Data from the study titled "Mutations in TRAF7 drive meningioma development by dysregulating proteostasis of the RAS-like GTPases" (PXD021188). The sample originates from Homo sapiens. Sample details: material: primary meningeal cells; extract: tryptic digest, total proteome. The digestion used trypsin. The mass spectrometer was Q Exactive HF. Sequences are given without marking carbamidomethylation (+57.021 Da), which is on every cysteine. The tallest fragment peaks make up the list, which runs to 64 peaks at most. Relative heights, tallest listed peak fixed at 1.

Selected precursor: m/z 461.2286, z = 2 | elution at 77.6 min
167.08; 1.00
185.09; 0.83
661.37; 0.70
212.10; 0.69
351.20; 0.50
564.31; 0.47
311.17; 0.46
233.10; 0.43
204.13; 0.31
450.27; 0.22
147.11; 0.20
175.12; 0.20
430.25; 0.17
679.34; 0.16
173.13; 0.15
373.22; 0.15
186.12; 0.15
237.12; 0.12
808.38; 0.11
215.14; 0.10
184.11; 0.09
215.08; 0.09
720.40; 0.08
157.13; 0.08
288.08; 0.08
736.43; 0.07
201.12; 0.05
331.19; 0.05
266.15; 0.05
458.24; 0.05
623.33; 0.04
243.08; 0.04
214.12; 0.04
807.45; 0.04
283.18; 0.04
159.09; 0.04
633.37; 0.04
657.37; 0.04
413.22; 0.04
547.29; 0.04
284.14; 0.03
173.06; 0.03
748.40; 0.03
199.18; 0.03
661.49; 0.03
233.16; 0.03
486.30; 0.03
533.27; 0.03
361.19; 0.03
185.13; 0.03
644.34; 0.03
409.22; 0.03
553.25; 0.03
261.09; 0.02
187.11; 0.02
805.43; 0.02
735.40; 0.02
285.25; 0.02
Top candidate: EMPNVFGK, almost certain
PTMs: none; Calculated mass: 920.4426 Da; Mass error: +0.1 ppm; Cleavages seen: 6 of 7; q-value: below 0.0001; Protein match: EH domain-containing protein 1 (EHD1, Q9H4M9); Protein positions: 317-324
Peak labels: 147.11 y1, 204.13 y2, 351.20 y3, 450.27 y4, 564.31 y5, 661.37 y6, 331.19 y6 2+, 261.09 b2, 186.12 y2-H2O, 187.11 y2-NH3, 547.29 y5-NH3, 644.34 y6-NH3, 243.08 b2-H2O, 553.25 b5-H2O, 233.10 a2, 311.17 internal PNV, 361.19 internal NVF, 458.24 internal PNVF